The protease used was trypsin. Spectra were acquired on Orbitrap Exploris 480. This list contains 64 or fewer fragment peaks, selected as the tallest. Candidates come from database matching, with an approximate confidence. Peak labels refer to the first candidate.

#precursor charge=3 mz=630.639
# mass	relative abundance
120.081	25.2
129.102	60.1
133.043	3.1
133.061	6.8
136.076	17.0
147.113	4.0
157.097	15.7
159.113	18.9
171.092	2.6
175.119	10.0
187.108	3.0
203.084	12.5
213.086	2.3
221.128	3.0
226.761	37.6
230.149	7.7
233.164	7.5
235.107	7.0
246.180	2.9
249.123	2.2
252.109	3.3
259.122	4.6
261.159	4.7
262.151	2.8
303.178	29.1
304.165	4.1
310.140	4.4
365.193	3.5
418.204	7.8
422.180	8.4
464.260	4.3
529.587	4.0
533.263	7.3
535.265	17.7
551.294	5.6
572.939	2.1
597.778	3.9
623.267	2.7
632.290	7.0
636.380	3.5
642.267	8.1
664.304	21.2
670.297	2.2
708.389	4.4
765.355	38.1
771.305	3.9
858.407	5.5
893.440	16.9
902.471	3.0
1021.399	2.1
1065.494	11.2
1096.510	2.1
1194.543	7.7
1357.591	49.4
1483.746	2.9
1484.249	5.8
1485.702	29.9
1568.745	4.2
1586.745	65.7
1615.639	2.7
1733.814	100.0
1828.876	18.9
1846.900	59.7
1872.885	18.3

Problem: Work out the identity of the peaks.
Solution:
  175.119 y1
  262.151 y2
  422.180 y3
  535.265 y4
  664.304 y5
  765.355 y6
  893.440 y7
  1065.494 y9
  533.263 y9²⁺
  1194.543 y10
  597.778 y10²⁺
  1357.591 y11
  1485.702 y12
  1586.745 y13
  529.587 y13³⁺
  1733.814 y14
  157.097 b1
  304.165 b2
  858.407 b14²⁺
  203.084 y3-NH3²⁺
  670.297 y11-H2O²⁺
  1568.745 y13-H2O
  129.102 a1
  221.128 internal-FT-CO
  230.149 internal-TK
  249.123 internal-FT
  120.081 imm(F)
  133.043 imm(C(cam))
  136.076 imm(Y)

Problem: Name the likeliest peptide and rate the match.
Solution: (+43.01)-IFTKYEGDKTEIC(+57.02)SR
ID confidence: 0.90
Alternatives: none